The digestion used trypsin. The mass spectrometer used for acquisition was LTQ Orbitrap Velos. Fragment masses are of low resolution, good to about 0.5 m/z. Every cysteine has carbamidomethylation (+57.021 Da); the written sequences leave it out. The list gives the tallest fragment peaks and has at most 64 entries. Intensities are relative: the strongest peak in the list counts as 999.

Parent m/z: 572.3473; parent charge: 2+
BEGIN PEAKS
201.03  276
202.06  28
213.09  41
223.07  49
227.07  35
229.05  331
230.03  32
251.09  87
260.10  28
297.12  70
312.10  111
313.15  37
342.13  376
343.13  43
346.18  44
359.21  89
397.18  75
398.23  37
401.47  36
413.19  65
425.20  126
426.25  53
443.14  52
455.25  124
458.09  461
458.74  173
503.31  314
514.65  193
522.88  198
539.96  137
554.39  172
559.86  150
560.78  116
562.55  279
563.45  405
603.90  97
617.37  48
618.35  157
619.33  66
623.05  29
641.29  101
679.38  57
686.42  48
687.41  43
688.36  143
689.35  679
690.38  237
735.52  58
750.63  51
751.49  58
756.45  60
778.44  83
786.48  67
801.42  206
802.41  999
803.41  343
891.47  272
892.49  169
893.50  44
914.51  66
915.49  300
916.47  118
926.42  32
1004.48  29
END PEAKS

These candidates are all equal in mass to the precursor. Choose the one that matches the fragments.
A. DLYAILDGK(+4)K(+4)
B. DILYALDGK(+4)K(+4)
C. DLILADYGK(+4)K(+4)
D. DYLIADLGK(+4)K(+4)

DLILADYGK(+4)K(+4) (C). Matches (b and y ions) = 6 for A, 9 for B, 12 for C and 1 for D.

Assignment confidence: near certain, 99%
Matched peaks:
802.41	y7
689.35	y6
458.09	y8++
563.45	p-H2O++
342.13	b3
803.41	y7 13C
229.05	b2
503.31	y4
915.49	y8
201.03	a2
690.38	y6 13C
618.35	y5
455.25	b4
916.47	y8 13C
641.29	b6
786.48	b7-H2O
619.33	y5 13C